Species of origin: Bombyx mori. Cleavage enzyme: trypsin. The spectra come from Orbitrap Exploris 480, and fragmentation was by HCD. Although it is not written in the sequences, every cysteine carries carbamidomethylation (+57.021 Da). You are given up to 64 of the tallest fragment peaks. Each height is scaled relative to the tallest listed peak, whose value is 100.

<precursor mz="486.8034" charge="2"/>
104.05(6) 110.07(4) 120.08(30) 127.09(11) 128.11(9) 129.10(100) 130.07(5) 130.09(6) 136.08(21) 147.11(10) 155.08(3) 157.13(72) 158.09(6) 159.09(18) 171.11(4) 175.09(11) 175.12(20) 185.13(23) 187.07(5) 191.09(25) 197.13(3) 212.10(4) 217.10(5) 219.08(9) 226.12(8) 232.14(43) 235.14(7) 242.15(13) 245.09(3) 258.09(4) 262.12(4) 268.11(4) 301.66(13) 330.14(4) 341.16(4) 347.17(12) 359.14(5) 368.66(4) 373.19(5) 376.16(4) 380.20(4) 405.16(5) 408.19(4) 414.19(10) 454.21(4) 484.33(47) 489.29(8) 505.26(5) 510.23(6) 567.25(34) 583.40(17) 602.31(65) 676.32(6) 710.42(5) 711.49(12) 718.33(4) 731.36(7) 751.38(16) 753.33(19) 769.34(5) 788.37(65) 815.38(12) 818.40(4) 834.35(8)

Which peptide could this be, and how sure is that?
FNKVPVIR
Confidence in the match: high, 98%

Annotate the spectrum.
120.08 immonium F
158.09 y1-NH3
175.12 y1
245.09 b2-NH3
262.12 b2
373.19 b3-NH3
484.33 y4
489.29 b4
583.40 y5
711.49 y6

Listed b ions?
b2 and b4.

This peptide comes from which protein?
Carboxylesterase (692864, Q2F622), residues 328 to 335 (not unique: other genes encoding it, 1).